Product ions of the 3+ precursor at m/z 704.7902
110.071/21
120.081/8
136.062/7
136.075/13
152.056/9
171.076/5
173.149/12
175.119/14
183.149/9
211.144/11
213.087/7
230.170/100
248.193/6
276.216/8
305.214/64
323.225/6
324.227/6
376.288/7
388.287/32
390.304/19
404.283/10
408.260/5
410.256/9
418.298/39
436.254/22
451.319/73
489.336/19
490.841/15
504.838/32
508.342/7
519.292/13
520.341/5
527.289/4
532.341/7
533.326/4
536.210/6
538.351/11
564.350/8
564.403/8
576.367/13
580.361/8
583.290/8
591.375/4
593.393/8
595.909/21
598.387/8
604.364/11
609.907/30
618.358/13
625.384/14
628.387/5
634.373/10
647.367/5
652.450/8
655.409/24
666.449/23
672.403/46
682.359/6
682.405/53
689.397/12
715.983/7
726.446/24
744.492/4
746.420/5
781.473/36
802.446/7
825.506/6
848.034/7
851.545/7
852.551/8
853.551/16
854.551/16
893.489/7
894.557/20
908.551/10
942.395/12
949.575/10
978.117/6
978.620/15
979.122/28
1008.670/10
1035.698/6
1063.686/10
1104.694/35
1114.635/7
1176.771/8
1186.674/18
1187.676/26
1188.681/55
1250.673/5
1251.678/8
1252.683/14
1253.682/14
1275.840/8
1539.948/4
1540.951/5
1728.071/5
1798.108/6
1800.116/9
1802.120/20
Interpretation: (tmtpro)-IASK(tmtpro)PIIVGSSK(tmtpro)
Certainty: firm, 99%
Alternative assignments: none in contention
Modifications: a TMTpro tag on the N-terminus, a TMTpro tag on K4 and a TMTpro tag on K12
Chemical formula: C78[13C]21H173N17[15N]6O25
Precursor mass error: -0.6 ppm
Share of listed intensity explained: 35%
Bonds covered: 10 of 11
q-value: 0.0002
Protein match: Phosphatidylinositol-3,5-bisphosphate 3-phosphatase MTMR6 (MTMR6, Q9Y217)
Ions assigned: cleaved tag 305.21, int PII 324.23, a1 390.30, b1 418.30, y1 451.32, b2 489.34, b4++ 504.84, y2-H2O 520.34, y2 538.35, b3 576.37, int ASK(tmtpro) 591.38, b6++ 609.91, y3 625.38, b7++ 666.45, y4 682.41, b8++ 715.98, b9++ 744.49, y5 781.47, y11++ 848.03, y6 894.56, b4 1008.67, y8 1104.69

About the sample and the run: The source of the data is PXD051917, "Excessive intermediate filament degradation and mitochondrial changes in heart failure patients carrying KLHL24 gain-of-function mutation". Source organism: Homo sapiens. Proteins were subjected to digestion with trypsin. MS/MS on Orbitrap Exploris 480, fragmentation by HCD.